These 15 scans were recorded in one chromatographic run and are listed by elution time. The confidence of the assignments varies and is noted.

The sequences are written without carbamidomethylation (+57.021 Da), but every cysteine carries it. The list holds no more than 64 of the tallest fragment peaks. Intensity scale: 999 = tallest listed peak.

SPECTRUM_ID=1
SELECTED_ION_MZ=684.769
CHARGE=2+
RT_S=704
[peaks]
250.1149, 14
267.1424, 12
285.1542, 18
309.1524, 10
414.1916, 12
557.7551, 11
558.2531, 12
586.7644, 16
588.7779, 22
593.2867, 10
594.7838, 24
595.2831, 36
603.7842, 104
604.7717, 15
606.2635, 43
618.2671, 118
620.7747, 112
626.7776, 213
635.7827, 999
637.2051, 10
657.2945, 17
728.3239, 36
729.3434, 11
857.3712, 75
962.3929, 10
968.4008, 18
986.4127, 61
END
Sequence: S(ph)SKEEAEM(ox)AYK
Estimated probability: 65%
Competing matches: SS(ph)KEEAEM(ox)AYK (35%)
Too few site-determining ions to place the modification firmly.
Labelled peaks, assuming the first:
285.1542  b3-H3PO4
414.1916  b4-H3PO4
557.7551  y9^2+
558.2531  y9^2+ 13C
635.7827  parent-H3PO4^2+
657.2945  y5
728.3239  y6
857.3712  y7
968.4008  y8-H2O
986.4127  y8

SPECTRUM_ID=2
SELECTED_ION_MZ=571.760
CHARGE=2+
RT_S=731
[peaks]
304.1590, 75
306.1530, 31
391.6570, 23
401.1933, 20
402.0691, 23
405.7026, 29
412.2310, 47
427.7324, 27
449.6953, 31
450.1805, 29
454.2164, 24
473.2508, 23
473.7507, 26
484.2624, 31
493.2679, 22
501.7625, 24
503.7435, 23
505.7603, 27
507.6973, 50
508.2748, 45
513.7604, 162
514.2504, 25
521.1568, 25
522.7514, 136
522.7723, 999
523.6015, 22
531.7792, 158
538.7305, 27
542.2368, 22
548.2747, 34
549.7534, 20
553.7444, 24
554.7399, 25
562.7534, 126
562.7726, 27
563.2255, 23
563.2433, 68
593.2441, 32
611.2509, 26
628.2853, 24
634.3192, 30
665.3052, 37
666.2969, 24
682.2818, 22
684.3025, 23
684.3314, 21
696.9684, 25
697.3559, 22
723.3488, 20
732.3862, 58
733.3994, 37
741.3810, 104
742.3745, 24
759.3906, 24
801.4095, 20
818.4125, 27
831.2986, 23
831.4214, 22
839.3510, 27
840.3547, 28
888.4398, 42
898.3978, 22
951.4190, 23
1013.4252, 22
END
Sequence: RSS(ph)VTVEER
Estimated probability: 75%
Competing matches: RS(ph)SVTVEER (20%)
Too few site-determining ions to place the modification firmly.
Labelled peaks, assuming the first:
304.1590  y2
412.2310  b4-H3PO4
522.7723  parent-H3PO4^2+
562.7534  parent-H2O^2+
563.2433  parent-NH3^2+
593.2441  b5-H2O
611.2509  b5
732.3862  y6
741.3810  b7-H3PO4
801.4095  y7-H3PO4
839.3510  b7
840.3547  b7 13C
888.4398  y8-H3PO4

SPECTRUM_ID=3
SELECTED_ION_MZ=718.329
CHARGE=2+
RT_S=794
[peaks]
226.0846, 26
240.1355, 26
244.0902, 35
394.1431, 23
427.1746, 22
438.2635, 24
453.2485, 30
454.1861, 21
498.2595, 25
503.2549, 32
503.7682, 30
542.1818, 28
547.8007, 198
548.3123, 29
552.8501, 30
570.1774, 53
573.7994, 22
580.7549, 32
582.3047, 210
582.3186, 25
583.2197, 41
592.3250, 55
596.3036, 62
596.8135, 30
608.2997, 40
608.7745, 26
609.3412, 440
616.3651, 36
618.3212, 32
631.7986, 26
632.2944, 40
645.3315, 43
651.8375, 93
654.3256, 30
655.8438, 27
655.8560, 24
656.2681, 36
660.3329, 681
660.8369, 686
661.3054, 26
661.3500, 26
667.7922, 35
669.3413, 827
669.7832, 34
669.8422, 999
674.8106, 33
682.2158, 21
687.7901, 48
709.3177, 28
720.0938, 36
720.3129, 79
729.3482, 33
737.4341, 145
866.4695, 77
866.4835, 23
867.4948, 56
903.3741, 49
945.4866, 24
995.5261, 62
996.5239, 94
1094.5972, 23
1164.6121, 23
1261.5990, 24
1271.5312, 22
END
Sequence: SSS(ph)VEEKPLSHR
Estimated probability: 98%
Elemental formula: C56H95N18O24P | Share of listed intensity explained: 49% | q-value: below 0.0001
Labelled peaks:
244.0902  b3-H3PO4
498.2595  y8^2+
542.1818  a5
547.8007  y9^2+
570.1774  b5
582.3186  y10-H3PO4^2+
592.3250  y5-NH3
609.3412  y5
669.3413  parent-H3PO4^2+
669.8422  parent-H3PO4^2+ 13C
674.8106  y11^2+
709.3177  parent-H2O^2+
729.3482  b7-H3PO4
737.4341  y6
866.4835  y7
995.5261  y8
1094.5972  y9
1261.5990  y10

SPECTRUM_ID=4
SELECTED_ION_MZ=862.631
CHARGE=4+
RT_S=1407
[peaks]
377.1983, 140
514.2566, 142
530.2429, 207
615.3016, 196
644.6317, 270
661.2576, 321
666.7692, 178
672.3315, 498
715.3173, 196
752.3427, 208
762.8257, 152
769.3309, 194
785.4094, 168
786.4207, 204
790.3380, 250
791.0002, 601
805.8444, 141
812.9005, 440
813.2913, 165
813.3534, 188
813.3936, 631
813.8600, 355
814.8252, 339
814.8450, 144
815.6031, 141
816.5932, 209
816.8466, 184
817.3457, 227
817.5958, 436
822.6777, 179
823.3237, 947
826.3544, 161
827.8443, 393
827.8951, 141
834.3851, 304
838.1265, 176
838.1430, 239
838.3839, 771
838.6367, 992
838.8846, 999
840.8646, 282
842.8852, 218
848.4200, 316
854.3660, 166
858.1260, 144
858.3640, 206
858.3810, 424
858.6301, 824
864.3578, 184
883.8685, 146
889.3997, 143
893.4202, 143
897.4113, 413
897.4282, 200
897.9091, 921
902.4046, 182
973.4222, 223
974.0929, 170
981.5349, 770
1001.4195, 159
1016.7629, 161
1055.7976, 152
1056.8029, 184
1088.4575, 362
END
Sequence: ALSEEKDEEDGENAHPYRNS(ph)DPVIGTHTEK
Estimated probability: 80%
Competing matches: ALSEEKDEEDGENAHPY(ph)RNSDPVIGTHTEK (5%)
Too few site-determining ions to place the modification firmly.
Labelled peaks, assuming the first:
377.1983  y3
514.2566  y4
530.2429  b5
615.3016  y5
666.7692  b12^2+
672.3315  y6
785.4094  y7
813.2913  int. PYRNS(ph)D
816.5932  y28^4+
816.8466  y28^4+ 13C
827.8443  b15^2+
838.1430  parent-H3PO4^4+
848.4200  y15-H3PO4^2+
858.1260  parent-H2O^4+
858.3810  parent-NH3^4+
858.6301  parent-NH3^4+ 13C
897.4113  y15^2+
902.4046  b8
973.4222  y25^3+
981.5349  y9
1088.4575  y28^3+

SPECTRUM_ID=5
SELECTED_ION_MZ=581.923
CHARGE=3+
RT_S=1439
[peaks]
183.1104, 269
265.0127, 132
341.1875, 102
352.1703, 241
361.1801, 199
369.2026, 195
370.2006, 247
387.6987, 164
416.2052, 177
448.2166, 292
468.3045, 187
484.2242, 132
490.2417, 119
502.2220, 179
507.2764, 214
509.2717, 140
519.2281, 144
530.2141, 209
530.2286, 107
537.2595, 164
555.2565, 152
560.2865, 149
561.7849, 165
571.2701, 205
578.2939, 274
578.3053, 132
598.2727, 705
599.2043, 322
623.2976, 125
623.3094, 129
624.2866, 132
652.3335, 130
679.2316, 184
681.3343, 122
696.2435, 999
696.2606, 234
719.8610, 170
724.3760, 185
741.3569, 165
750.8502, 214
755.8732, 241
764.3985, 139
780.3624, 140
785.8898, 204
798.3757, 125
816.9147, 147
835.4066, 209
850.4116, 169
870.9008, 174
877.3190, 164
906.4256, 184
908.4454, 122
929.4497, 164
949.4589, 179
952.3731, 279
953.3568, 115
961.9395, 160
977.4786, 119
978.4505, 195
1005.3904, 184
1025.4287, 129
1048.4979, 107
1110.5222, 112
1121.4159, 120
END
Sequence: EPPAAAPSAGGAAPCS(ph)PR
Estimated probability: 90%
Elemental formula: C69H111N22O27PS | Share of listed intensity explained: 26% | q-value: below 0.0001
Labelled peaks:
341.1875  y3-H3PO4
448.2166  b5-H2O
509.2717  a6
537.2595  b6
555.2565  y12-H3PO4^2+
598.2727  y5-H3PO4
599.2043  y4
679.2316  y5-NH3
696.2606  y5
906.4256  b11
952.3731  y9
977.4786  b12
1005.3904  y10-H2O
1048.4979  b13

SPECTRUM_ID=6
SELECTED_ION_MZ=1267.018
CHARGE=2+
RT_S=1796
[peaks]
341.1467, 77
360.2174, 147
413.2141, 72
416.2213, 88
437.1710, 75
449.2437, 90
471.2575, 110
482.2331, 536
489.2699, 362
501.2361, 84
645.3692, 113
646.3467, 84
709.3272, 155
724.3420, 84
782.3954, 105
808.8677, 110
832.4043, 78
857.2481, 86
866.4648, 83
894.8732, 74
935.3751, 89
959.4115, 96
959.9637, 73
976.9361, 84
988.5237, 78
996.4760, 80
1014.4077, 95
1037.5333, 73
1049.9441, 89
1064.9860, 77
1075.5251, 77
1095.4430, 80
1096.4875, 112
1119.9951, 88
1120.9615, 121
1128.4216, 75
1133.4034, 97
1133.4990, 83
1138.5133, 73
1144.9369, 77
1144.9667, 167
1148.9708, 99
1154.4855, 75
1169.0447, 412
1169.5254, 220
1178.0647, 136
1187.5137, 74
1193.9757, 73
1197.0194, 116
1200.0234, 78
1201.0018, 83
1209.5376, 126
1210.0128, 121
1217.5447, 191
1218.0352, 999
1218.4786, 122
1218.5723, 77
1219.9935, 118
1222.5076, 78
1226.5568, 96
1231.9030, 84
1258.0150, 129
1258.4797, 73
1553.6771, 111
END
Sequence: KSEHPESSLS(ph)S(ph)EEETAGVENVK
Estimated probability: 45%
Competing matches: KSEHPESS(ph)LSS(ph)EEETAGVENVK (10%); KSEHPESS(ph)LS(ph)SEEETAGVENVK (10%); KSEHPES(ph)S(ph)LSSEEETAGVENVK (5%)
Too few site-determining ions to place the modification firmly.
Labelled peaks, assuming the first:
360.2174  y3
471.2575  y4-H2O
482.2331  b4
489.2699  y4
645.3692  y6
1075.5251  y10
1095.4430  b20-H3PO4^2+
1144.9667  b21-H3PO4^2+
1193.9757  b21^2+
1218.0352  parent-H3PO4^2+
1258.0150  parent-H2O^2+
1553.6771  y14-H3PO4

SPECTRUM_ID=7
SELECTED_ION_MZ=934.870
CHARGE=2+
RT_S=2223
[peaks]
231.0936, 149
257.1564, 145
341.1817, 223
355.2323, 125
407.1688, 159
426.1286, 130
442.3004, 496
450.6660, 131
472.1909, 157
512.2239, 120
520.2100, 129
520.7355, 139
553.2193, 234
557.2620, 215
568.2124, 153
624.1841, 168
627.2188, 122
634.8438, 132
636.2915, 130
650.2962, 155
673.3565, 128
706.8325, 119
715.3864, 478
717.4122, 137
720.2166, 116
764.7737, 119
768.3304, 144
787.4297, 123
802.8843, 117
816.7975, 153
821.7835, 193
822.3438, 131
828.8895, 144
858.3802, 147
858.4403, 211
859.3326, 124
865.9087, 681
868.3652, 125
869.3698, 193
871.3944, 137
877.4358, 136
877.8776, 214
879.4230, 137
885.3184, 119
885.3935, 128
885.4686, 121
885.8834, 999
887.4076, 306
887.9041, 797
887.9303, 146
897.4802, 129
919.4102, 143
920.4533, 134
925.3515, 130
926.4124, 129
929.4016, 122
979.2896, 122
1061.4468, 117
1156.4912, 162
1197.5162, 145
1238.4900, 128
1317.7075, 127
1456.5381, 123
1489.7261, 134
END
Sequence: GNIET(ph)TSEDGQVFS(ph)PK
Estimated probability: 20%
Competing matches: GNIETTS(ph)EDGQVFS(ph)PK (10%); GNIET(ph)T(ph)SEDGQVFSPK (10%); GNIET(ph)TS(ph)EDGQVFSPK (10%)
Too few site-determining ions to place the modification firmly.
Labelled peaks, assuming the first:
257.1564  a3
768.3304  y6-NH3
885.8834  parent-H3PO4^2+
929.4016  b9-H3PO4

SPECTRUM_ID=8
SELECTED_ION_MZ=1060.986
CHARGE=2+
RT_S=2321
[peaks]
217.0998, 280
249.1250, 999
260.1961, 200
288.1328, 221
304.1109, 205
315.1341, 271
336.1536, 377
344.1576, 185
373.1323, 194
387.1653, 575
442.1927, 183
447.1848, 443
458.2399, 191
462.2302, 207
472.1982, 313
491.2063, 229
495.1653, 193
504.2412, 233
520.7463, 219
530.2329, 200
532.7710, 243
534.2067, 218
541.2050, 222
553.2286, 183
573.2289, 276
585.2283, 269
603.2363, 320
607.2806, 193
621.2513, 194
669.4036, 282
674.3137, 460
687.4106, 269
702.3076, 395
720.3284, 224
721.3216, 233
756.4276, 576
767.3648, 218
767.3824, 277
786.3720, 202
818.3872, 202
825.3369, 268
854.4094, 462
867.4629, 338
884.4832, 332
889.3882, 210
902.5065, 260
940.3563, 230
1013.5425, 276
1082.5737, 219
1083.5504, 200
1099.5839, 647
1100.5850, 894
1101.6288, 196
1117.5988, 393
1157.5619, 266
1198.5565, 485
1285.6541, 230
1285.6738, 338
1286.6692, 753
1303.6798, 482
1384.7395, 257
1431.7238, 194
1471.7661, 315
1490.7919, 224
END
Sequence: TFSESSVWSQQSSRPS(ph)LK
Estimated probability: 70%
Competing matches: TFSESS(ph)VWSQQSSRPSLK (15%)
Too few site-determining ions to place the modification firmly.
Labelled peaks, assuming the first:
249.1250  b2
260.1961  y2
304.1109  int. SES
336.1536  b3
344.1576  int. SQQ
447.1848  b4-H2O
530.2329  int. WSQQ
621.2513  b6-H2O
669.4036  y6-H3PO4
720.3284  b7-H2O
756.4276  y7-H3PO4
767.3824  y6
854.4094  y7
884.4832  y8-H3PO4
1099.5839  y10-H3PO4
1285.6738  y11-H3PO4
1384.7395  y12-H3PO4
1471.7661  y13-H3PO4

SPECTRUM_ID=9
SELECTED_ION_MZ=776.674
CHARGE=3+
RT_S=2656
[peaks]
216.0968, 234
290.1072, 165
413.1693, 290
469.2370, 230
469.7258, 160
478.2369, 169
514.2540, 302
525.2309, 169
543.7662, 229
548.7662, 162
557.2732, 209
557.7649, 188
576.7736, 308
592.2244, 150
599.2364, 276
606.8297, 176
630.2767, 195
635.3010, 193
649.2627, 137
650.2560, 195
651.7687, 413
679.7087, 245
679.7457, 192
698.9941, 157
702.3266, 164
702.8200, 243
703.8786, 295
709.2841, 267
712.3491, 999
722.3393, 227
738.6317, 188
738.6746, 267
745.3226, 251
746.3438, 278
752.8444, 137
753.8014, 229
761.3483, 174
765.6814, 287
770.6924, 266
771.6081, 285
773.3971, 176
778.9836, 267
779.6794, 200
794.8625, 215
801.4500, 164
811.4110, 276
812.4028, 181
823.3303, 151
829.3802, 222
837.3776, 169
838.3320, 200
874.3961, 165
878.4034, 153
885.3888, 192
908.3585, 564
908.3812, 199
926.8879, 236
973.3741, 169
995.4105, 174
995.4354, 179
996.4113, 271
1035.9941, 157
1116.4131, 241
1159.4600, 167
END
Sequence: HGSMVSLVSGASGYSATSTSS(ph)FK
Estimated probability: 25%
Competing matches: HGSMVSLVSGASGYSATST(ph)SSFK (20%); HGSMVSLVSGASGYSATSTS(ph)SFK (20%); HGSMVSLVSGASGYSATS(ph)TSSFK (15%)
Too few site-determining ions to place the modification firmly.
Labelled peaks, assuming the first:
216.0968  int. SGA
469.2370  b10-H2O^2+
478.2369  b10^2+
557.2732  b12^2+
576.7736  b13-H2O^2+
599.2364  y11-H2O^2+
649.2627  y5
651.7687  y12^2+
712.3491  b7
746.3438  b16^2+
811.4110  b8
908.3812  y8
995.4105  y9

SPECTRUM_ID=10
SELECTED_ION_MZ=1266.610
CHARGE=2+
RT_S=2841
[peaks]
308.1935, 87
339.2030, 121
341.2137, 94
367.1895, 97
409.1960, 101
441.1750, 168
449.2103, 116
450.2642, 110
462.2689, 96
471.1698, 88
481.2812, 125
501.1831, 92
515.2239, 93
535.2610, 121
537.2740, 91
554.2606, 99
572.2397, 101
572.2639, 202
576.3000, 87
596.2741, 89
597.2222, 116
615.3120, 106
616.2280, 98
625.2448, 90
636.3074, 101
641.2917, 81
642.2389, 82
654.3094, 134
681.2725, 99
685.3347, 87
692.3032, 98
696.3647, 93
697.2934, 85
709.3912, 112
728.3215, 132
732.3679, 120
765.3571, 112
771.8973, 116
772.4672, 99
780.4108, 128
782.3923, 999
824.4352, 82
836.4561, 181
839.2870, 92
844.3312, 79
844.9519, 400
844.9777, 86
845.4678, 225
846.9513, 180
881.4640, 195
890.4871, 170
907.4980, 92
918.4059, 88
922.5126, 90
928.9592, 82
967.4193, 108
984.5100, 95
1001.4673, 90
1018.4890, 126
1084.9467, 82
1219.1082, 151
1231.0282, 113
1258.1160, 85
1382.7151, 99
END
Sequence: S(ph)SSGTGLSSPPLATQTVVPLQHCK
Estimated probability: 45%
Competing matches: SSSGTGLSS(ph)PPLATQTVVPLQHCK (5%)
Too few site-determining ions to place the modification firmly.
Labelled peaks, assuming the first:
308.1935  int. PPL
339.2030  int. PLQ
572.2639  y4
685.3347  y5
765.3571  y6-NH3
782.3923  y6
836.4561  y15-NH3^2+
844.9519  y15^2+
881.4640  y7
1258.1160  parent-NH3^2+

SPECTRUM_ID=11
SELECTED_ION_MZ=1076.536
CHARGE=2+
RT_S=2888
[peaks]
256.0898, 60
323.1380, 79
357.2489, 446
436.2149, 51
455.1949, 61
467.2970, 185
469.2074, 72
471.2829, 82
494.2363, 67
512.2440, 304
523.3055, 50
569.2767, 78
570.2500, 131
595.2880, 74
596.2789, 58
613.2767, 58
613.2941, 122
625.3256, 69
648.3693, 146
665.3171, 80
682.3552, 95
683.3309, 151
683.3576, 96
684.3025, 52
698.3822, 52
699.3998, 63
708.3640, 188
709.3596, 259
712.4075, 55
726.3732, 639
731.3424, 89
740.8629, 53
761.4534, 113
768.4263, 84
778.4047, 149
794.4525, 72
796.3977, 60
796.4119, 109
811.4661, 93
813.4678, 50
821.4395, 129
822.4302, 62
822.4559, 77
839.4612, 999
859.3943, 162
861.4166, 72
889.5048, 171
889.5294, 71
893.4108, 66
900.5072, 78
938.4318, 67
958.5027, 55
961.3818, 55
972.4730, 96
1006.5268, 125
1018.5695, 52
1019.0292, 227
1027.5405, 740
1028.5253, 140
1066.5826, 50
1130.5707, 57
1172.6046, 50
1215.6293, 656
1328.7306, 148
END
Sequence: ASDKQT(ph)LLPNDQLYQPLK
Estimated probability: 60%
Competing matches: AS(ph)DKQTLLPNDQLYQPLK (30%)
Too few site-determining ions to place the modification firmly.
Labelled peaks, assuming the first:
256.0898  b3-H2O
357.2489  y3
467.2970  y4-H2O
512.2440  b5-H2O
613.2941  b6-H3PO4
648.3693  y5
712.4075  y12-H2O^2+
726.3732  b7-H3PO4
761.4534  y6
839.4612  b8-H3PO4
889.5048  y7
938.4318  b16-NH3^2+
1027.5405  parent-H3PO4^2+
1215.6293  y10
1328.7306  y11

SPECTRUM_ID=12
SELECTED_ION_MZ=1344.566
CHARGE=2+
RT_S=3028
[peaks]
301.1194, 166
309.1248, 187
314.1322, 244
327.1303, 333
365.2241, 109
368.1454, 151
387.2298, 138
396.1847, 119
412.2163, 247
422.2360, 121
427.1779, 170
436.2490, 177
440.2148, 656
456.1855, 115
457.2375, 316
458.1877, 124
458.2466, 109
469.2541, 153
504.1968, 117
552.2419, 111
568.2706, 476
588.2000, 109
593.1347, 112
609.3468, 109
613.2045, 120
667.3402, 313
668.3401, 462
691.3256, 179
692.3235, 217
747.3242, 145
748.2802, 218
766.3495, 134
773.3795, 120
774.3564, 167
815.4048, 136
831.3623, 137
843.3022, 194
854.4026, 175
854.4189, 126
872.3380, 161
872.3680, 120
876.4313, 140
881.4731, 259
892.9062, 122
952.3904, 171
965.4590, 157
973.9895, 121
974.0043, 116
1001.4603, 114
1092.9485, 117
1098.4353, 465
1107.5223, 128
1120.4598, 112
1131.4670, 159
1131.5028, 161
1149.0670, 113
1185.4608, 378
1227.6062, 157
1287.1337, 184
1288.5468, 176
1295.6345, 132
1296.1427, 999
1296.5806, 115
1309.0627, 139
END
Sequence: (pyro)-QSQIQVFEDGADTTSPET(ph)PDSSASK
Estimated probability: 75%
Competing matches: (pyro)-QSQIQVFEDGADTTSPETPDSSAS(ph)K (5%)
Too few site-determining ions to place the modification firmly.
Labelled peaks, assuming the first:
314.1322  int. SPE
327.1303  b3
412.2163  a4
440.2148  b4
457.2375  int. SQIQ
458.1877  int. PDSSA
568.2706  b5
667.3402  b6
691.3256  y7
774.3564  y8-H3PO4
872.3380  y8
1098.4353  y10
1185.4608  y11

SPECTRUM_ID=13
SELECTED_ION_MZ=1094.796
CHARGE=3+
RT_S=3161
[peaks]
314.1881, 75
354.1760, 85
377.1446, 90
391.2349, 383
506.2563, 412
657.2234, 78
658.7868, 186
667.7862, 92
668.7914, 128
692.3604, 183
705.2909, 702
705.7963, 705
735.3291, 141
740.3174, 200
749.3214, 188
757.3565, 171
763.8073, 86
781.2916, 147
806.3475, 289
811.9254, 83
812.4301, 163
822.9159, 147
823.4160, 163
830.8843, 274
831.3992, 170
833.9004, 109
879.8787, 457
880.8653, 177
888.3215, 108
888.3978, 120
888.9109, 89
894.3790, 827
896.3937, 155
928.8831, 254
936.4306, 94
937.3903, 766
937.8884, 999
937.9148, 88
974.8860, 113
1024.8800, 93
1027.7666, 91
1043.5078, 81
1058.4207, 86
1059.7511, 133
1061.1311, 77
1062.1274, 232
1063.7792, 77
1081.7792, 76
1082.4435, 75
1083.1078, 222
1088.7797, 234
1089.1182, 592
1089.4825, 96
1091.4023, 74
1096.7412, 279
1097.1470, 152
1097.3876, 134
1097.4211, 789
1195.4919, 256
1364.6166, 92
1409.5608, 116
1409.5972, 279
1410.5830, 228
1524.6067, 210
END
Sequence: MQES(ph)PKLPQQSYNFDPDTCDESVDPFK
Estimated probability: 90%
Elemental formula: C138H205N34O53PS2 | Share of listed intensity explained: 65% | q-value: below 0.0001
Labelled peaks:
354.1760  int. PQQ
377.1446  int. NFD
391.2349  y3
506.2563  y4
658.7868  b11-H2O^2+
667.7862  b11^2+
692.3604  y6
705.2909  y12^2+
705.7963  y12^2+ 13C
740.3174  b12-H2O^2+
749.3214  b12^2+
757.3565  b13-H3PO4^2+
781.2916  b6
806.3475  b13^2+
830.8843  b14-H3PO4^2+
879.8787  b14^2+
888.3978  b15-H3PO4^2+
894.3790  b7
928.8831  b15-NH3^2+
936.4306  y8
937.3903  b15^2+
937.8884  b15^2+ 13C
974.8860  y16^2+
1062.1274  parent-H3PO4^3+
1082.4435  y18^2+
1088.7797  parent-H2O^3+
1089.1182  parent-NH3^3+
1409.5972  y12
1524.6067  y13

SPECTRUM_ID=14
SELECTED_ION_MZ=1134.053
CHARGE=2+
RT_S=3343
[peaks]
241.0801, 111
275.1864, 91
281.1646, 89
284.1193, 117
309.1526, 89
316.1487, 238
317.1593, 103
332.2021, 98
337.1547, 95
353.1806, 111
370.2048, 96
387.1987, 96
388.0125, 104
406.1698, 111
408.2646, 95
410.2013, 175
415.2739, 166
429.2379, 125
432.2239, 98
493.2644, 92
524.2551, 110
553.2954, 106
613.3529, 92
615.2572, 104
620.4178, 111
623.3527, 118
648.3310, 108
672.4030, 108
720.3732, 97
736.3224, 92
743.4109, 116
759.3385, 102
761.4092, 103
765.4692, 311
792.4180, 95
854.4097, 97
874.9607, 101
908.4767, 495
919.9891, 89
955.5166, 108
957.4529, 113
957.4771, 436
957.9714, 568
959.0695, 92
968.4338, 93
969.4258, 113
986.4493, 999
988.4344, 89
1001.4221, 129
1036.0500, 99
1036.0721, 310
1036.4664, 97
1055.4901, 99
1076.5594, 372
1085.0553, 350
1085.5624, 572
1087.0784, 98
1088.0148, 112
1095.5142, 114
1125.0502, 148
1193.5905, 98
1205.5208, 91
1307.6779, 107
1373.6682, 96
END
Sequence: SLDLLAALPT(ph)PPHNQTEDVR
Estimated probability: 50%
Competing matches: SLDLLAALPTPPHNQT(ph)EDVR (5%)
Too few site-determining ions to place the modification firmly.
Labelled peaks, assuming the first:
316.1487  b3
429.2379  b4
613.3529  b6
854.4097  y15-H2O^2+
1085.0553  parent-H3PO4^2+
1085.5624  parent-H3PO4^2+ 13C
1095.5142  y9
1125.0502  parent-H2O^2+

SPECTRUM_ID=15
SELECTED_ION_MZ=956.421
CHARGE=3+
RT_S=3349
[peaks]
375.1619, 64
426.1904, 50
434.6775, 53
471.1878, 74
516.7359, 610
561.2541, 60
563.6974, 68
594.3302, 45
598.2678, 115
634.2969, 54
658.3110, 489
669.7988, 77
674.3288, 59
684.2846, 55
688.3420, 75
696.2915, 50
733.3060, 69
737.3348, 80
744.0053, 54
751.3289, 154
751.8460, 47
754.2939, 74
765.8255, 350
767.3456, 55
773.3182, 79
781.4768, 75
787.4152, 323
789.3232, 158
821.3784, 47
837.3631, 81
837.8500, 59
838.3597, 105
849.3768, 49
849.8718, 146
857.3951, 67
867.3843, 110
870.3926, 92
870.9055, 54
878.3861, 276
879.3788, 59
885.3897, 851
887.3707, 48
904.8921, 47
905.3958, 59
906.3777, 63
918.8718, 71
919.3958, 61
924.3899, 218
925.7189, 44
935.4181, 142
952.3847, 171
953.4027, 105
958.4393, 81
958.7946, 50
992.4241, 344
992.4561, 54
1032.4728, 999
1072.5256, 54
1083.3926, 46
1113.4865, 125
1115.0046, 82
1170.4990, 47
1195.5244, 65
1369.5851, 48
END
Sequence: T(ph)PPPPAMIPMGPAYNGYPGGYPGDVDR
Estimated probability: 90%
Elemental formula: C126H184N31O40PS2 | Share of listed intensity explained: 54% | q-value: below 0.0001
Labelled peaks:
375.1619  int. GYPG
516.7359  y10^2+
561.2541  y5
598.2678  y11^2+
658.3110  y6
674.3288  b7-H3PO4
754.2939  b7-H2O
787.4152  b8-H3PO4
821.3784  y7
849.3768  y16^2+
857.3951  a8
867.3843  b8-H2O
878.3861  y8
885.3897  b8
935.4181  y9
1032.4728  y10
1072.5256  b11-H3PO4
1113.4865  b10
1170.4990  b11
1195.5244  y11

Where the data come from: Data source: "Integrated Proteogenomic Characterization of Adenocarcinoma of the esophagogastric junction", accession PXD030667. The biological material was derived from Homo sapiens. Peptides were generated by digestion with trypsin. Source instrument: autoflex.